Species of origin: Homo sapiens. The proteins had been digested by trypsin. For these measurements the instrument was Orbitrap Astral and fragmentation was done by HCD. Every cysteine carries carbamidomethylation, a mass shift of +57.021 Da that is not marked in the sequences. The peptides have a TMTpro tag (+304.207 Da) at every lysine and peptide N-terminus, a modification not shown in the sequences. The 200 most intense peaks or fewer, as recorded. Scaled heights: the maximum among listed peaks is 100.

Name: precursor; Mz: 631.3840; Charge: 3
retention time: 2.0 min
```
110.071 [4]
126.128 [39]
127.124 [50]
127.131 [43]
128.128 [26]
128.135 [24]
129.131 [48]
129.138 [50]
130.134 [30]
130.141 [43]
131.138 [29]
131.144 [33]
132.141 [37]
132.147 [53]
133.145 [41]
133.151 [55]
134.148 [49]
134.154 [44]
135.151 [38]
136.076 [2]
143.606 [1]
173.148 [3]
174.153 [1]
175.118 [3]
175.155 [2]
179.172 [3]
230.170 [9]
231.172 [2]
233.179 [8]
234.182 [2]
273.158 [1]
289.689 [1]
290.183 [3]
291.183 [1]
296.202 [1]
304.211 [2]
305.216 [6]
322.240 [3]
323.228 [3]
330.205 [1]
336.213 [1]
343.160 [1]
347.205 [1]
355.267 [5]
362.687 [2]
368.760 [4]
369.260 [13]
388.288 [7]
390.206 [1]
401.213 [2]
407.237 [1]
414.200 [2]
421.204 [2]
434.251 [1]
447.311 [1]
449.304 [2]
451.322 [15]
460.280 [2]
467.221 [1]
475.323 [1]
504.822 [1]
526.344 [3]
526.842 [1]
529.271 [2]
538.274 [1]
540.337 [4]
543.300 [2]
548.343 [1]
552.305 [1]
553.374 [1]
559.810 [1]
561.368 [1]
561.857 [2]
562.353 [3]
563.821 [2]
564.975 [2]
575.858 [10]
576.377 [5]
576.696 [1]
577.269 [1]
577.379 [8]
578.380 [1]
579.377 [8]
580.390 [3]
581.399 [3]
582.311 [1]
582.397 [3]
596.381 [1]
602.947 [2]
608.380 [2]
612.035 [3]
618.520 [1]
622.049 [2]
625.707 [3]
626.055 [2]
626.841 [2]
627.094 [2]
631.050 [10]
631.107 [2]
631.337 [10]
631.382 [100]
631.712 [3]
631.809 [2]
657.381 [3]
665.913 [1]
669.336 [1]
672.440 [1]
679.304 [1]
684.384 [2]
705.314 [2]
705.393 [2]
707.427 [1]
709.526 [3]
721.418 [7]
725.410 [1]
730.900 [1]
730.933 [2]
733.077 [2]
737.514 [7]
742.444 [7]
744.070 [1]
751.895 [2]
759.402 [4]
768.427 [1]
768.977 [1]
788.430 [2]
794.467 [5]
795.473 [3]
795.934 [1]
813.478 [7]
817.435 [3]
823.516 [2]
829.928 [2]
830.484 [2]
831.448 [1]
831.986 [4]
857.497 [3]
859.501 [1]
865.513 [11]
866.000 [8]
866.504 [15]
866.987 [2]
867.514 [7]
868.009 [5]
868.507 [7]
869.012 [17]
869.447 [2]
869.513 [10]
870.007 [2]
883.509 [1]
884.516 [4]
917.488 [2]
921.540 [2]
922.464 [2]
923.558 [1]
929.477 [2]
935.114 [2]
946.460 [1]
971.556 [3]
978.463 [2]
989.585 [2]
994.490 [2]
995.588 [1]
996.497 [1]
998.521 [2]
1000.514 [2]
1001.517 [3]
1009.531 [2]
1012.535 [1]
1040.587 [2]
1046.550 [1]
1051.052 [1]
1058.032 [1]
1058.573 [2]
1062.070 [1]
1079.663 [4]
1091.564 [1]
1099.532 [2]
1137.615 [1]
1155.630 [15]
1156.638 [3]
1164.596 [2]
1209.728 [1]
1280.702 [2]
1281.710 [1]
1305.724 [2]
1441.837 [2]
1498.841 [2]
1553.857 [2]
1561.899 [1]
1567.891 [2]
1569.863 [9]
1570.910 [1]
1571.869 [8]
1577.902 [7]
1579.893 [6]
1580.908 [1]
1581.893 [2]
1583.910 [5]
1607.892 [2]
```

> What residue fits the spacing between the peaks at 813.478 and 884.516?
The spacing of 71.038 matches alanine (A), whose residue mass is 71.037.

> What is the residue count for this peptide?
Residues: 9.

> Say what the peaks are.
451.32 [y1+]; 579.38 [y2+]; 742.44 [y3+]; 813.48 [y4+]; 407.24 [y4++]; 884.52 [y5+]; 971.56 [y6+]; 1058.57 [y7+]; 1155.63 [y8+]; 737.51 [b1+]; 369.26 [b1++]; 504.82 [b4++]; 1079.66 [b5+]; 540.34 [b5++]; 575.86 [b6++]; 657.38 [b7++]; 1441.84 [b8+]; 721.42 [b8++]; 561.37 [y2-H2O+]; 562.35 [y2-NH3+]; 725.41 [y3-NH3+]; 795.47 [y4-H2O+]; 434.25 [y5-NH3++]; 1137.62 [y8-H2O+]; 709.53 [a1+]; 625.71 [prec-NH3+++]; 631.38 [prec+++]; 343.16 [int(PSSA)]; 414.20 [int(PSSAA)]; 136.08 [Imm-Y]; 305.22 [cleaved tag]; 126.13 [tag reporter]; 127.12 [tag reporter]; 127.13 [tag reporter]; 128.13 [tag reporter]; 128.14 [tag reporter]; 129.13 [tag reporter]; 129.14 [tag reporter]; 130.13 [tag reporter]; 130.14 [tag reporter]; 131.14 [tag reporter]; 131.14 [tag reporter]; 132.14 [tag reporter]; 132.15 [tag reporter]; 133.15 [tag reporter]; 133.15 [tag reporter]; 134.15 [tag reporter]; 134.15 [tag reporter]; 135.15 [tag reporter]; 631.71 [prec+++ isotope]; 1156.64 [y8+ isotope]

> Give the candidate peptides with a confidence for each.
{"KPSSAAYQK": 0.99}

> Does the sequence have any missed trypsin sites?
Missed cleavages: none.